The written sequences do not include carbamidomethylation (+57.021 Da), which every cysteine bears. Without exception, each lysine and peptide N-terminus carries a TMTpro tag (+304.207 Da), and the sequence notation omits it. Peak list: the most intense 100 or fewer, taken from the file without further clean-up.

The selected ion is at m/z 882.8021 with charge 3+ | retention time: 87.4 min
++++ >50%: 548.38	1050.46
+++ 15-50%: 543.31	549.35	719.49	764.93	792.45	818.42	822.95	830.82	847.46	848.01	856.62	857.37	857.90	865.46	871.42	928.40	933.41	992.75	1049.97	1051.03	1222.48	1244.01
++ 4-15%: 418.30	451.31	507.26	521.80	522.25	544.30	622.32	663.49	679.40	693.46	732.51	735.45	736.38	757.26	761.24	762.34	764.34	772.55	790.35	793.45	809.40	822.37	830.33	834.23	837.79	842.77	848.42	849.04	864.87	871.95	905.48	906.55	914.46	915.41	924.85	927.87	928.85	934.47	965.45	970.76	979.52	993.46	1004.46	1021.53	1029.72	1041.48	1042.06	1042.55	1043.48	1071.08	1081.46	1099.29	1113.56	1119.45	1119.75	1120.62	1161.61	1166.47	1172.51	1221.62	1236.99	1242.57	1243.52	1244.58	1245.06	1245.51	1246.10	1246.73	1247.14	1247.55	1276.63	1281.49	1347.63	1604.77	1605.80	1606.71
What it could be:
- SDVLVDADWVEAHIEDPK 99%
Modifications: only the fixed ones | Monoisotopic mass: 2645.3834 Da | Intensity explained: 39% | Cleavages seen: 14 of 17 | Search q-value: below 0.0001 | Source protein: Sulfurtransferase (KY5_3789c, A0A291QBE7) | Protein positions: 4-21 | Taxon: Streptomyces formicae | Residues the ladder does not order: S1-D2, V3-L4, W9-V10
Peak identities: 451.31 -> y1 | 507.26 -> b2 | 521.80 -> y6^2 | 548.38 -> y2 | 549.35 -> y2+i | 663.49 -> y3 | 719.49 -> b4 | 764.34 -> y10^2 | 792.45 -> y4 | 793.45 -> y4+i | 818.42 -> b5 | 822.37 -> y11^2 | 857.90 -> y12^2 | 871.42 -> b13^2 | 905.48 -> y5 | 906.55 -> y5+i | 928.40 -> b14^2 | 933.41 -> b6 | 934.47 -> b6+i | 992.75 -> b15^2 | 1004.46 -> b7 | 1050.46 -> b16^2 | 1113.56 -> y7 | 1242.57 -> y8 | 1604.77 -> b12

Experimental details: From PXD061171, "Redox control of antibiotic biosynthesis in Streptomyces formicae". Source organism: Streptomyces formicae. Sample conditions: material: whole-cell biomass; medium: SFM agar; time: 5 days growth. Cleaved with trypsin. Spectra were acquired by CID fragmentation; the instrument was Orbitrap Eclipse. Fragment m/z values are accurate only to about 0.5.